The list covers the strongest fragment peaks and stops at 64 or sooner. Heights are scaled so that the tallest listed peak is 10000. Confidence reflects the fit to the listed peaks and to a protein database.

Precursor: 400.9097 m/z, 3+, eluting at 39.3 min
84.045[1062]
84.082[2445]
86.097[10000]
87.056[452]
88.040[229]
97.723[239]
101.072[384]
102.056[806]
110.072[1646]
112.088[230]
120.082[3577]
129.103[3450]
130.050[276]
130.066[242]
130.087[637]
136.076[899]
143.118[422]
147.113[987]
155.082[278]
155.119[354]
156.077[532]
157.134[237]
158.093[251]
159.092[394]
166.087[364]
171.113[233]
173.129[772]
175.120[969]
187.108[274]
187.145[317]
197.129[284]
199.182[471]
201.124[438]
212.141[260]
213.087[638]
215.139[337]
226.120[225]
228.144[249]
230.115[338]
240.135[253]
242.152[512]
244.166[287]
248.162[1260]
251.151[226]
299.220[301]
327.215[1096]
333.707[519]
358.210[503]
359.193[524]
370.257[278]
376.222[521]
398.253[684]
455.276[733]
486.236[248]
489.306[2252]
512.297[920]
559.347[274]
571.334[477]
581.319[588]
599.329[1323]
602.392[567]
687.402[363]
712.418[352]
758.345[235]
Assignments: 147.113 (y(1)) | 248.162 (y(2)) | 376.222 (y(3)) | 489.306 (y(4)) | 602.392 (y(5)) | 228.144 (b(2)) | 327.215 (b(3)) | 398.253 (b(4)) | 455.276 (b(5)) | 512.297 (b(6)) | 599.329 (b(7)) | 712.418 (b(8)) | 129.103 (y(1)-H2O) | 130.087 (y(1)-NH3) | 358.210 (y(3)-H2O) | 359.193 (y(3)-NH3) | 581.319 (b(7)-H2O) | 299.220 (a(3)) | 370.257 (a(4)) | 571.334 (a(7)) | 143.118 (int AV-CO) | 171.113 (int AV) | 173.129 (int SI-CO) | 201.124 (int SI) | 230.115 (int QT) | 242.152 (int LQ) | 84.045 (imm Q-NH3) | 84.082 (imm K-NH3) | 86.097 (imm L/I) | 101.072 (imm Q) | 112.088 (imm R-NH3)
Possible peptides:
  RAVAGGSILQTK (99%)
Precursor error: +7.2 ppm | Explained intensity: 67% | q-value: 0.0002 | Protein match: H15 domain-containing protein (NEMVEDRAFT_v1g29793, A7SLB2) | Position in protein: 55-66

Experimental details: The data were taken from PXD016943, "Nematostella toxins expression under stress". Sample species: Nematostella vectensis. Three female polyps per tube frozen in liquid nitrogen, lysed in 8 M urea/400 mM ammonium bicarbonate, centrifuged, BCA assay; 10 µg protein analysed by LC-MS/MS on Q Exactive Plus, label-free quantification, technical triplicates. Digestion enzyme: trypsin. Fragmentation mode: HCD.